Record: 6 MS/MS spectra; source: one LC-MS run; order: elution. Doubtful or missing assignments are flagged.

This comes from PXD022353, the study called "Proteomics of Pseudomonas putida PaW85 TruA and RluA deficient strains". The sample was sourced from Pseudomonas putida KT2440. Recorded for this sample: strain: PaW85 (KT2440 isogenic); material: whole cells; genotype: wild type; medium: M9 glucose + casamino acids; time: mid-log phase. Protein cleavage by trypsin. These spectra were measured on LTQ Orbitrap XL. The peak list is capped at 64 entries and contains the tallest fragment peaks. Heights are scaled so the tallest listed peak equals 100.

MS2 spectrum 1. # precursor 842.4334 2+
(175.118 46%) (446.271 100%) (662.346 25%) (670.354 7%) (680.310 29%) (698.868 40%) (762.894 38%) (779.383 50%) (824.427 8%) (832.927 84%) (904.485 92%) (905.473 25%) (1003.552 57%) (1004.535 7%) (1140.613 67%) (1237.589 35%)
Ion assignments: y1 +R (175.118), y4 +SAI (446.271), y6 +TD (662.346), y8 +NK (904.485), y12^2 (670.354), y13^2 +G (698.868), y15^2 +GA (762.894), b9 (779.383), b13 (1237.589), p-18^2 (832.927)
Peptide matches:
1. ASGAGGQHINKTDSAIR isolated at M+1 0.90

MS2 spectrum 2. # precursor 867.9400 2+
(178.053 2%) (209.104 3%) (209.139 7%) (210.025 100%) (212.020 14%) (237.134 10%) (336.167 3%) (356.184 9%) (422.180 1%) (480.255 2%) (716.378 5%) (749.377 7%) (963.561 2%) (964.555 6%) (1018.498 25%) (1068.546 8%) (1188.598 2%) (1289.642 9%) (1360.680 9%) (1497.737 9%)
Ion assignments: y3 +SC[+57.0215]R (422.180), y9 (1018.498), y11 +GI (1188.598), y12 +T (1289.642), y13 +A (1360.680), y14 +H (1497.737), y14^2 (749.377), b2 +HV (237.134), b7 (716.378), b3-18 (356.184), a2 (209.139), internal HA (209.104)
Peptide matches:
1. HVHATGIPLALSDSC[+57.0215]R isolated at M+1 0.90

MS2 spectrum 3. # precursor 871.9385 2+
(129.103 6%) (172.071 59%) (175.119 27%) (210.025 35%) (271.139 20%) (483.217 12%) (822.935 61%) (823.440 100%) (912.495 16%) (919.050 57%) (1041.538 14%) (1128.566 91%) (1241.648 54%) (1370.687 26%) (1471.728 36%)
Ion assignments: y1 +R (175.119), y7 (912.495), y8 +E (1041.538), y9 +S (1128.566), y10 +L (1241.648), y11 +E (1370.687), y12 +T (1471.728), b2 +GN (172.071), b3 +V (271.139), b5-18 (483.217)
Peptide matches:
1. GNVTELSEFEYGKLR isolated at M+1 0.99

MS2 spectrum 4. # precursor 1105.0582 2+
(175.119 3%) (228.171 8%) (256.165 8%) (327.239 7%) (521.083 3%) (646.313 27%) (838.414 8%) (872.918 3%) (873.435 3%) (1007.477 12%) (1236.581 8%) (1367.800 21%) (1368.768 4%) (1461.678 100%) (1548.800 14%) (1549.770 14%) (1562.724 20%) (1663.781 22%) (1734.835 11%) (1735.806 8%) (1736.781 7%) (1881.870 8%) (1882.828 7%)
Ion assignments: y1 +R (175.119), y6 (838.414), y11 (1461.678), y12 +T (1562.724), y13 +T (1663.781), y15 +FA (1881.870), b2 +VK (228.171), b3 +V (327.239)
Peptide matches:
1. VKVFATTPTYFDYNWTVR isolated at M+1 0.90

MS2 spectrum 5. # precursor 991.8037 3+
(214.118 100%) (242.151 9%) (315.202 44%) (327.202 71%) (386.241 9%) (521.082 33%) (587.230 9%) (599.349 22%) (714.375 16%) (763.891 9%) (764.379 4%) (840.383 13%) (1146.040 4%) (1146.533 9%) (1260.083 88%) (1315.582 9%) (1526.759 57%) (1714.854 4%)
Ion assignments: y3 +PAK (315.202), y4 +A (386.241), y6 +NV (599.349), y7 +N[+0.9840] (714.375), y15 (1526.759), y15^2 (763.891), y22^2 (1146.040), y24^2 +PM (1260.083), b2 +NV (214.118), b3 +L (327.202), y25-17^2 (1315.582), internal LQ (242.151), internal PMGWD (587.230), y22^2 iso1 (1146.533)
Peptide matches:
1. NVLQPMGWDAFGMPAENAAMKN[+0.9840]NVAPAK 0.80
2. NVLQPMGWDAFGMPAENAAMKNN[+0.9840]VAPAK 0.05

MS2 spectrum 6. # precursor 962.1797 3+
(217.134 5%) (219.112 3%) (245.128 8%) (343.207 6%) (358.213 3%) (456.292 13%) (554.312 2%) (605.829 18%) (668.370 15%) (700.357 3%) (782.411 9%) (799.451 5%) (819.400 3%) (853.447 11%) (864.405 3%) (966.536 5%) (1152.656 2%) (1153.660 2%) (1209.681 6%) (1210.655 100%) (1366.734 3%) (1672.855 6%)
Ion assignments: y3 +PAR (343.207), y4 +L (456.292), y6 +PD (668.370), y7 +N (782.411), y8 +A (853.447), y9 +I (966.536), y11 +PF (1210.655), y11^2 (605.829), y13 +GV (1366.734), b19 (1672.855), internal PF-28 (217.134), internal AF (219.112), internal PF (245.128), internal PFI (358.213)
Peptide matches:
1. ASANAALASGKADAVAFGVPFIANPDLPAR isolated at M+2 0.90